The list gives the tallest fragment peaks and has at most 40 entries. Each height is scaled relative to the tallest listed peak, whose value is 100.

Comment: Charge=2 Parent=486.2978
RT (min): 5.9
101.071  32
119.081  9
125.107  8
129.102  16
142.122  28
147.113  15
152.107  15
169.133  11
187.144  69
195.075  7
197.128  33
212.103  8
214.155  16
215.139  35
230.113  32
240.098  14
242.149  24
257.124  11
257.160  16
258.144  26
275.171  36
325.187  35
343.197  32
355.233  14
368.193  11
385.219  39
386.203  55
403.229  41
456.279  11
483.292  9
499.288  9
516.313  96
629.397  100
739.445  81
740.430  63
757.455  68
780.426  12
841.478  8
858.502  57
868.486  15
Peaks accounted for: [(101.07, "Imm-Q"), (129.10, "y1-H2O"), (147.11, "y1"), (187.14, "a2"), (197.13, "b2-H2O"), (212.10, "int(TQ-H2O)"), (214.16, "int(QI-CO)"), (215.14, "b2"), (230.11, "int(TQ)"), (242.15, "int(QI)"), (257.12, "int(QQ)"), (257.16, "y2-H2O"), (258.14, "y2-NH3"), (275.17, "y2"), (325.19, "b3-H2O"), (343.20, "b3"), (355.23, "int(QII)"), (385.22, "y3-H2O"), (386.20, "y3-NH3"), (403.23, "y3"), (456.28, "b4"), (483.29, "int(QIIQ)"), (499.29, "y4-NH3"), (516.31, "y4"), (629.40, "y5"), (740.43, "y6-NH3"), (757.46, "y6"), (841.48, "y7-NH3"), (858.50, "y7")]
Top hit: LTQIIQQK
Estimated probability: 99%
Other candidates: -
Modified residues: none; Precursor mass error: -0.1 ppm; Explained intensity: 83%; Bond coverage: 7 of 7; Observed mass: 970.581 Da

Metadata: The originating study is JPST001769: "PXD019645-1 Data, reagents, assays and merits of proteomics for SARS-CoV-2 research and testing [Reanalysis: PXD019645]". Protease: trypsin. Measurements were performed with Orbitrap Fusion Lumos as the instrument.